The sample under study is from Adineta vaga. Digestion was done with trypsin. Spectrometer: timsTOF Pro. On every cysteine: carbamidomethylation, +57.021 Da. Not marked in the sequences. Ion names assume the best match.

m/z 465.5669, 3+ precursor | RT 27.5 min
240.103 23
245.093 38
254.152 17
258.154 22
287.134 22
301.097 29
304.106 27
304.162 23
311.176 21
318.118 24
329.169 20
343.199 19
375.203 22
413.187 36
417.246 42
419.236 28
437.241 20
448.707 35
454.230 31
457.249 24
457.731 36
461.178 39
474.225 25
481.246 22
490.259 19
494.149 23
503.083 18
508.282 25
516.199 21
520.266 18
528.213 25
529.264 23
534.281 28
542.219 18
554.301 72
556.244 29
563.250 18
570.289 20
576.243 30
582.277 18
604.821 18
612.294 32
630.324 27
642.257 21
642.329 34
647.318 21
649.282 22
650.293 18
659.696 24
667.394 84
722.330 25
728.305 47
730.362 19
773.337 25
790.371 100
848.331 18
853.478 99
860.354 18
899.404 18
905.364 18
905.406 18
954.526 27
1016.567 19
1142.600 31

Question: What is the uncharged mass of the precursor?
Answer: With 1.00728 as the proton mass, (m/z − 1.00728) × 3 = 1393.679 Da.

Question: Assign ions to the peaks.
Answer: 304.162 y2+; 417.246 y3+; 554.301 y4+; 667.394 y5+; 853.478 y6+; 954.526 y7+; 647.318 y10++; 542.219 b5+; 728.305 b6+; 287.134 y2-NH3+

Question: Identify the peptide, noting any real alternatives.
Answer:
- TSDHTWIHLER (prob. 99%)

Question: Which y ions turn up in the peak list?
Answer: y2, y3, y4, y5, y6, y7 and y10.

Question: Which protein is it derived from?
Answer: Uncharacterized protein (VCS650_LOCUS10459, A0A814B0H7, Adineta steineri), residues 74 to 84 (shared; other genes: 1).

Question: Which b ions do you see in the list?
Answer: b5 and b6.

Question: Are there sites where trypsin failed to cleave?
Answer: None.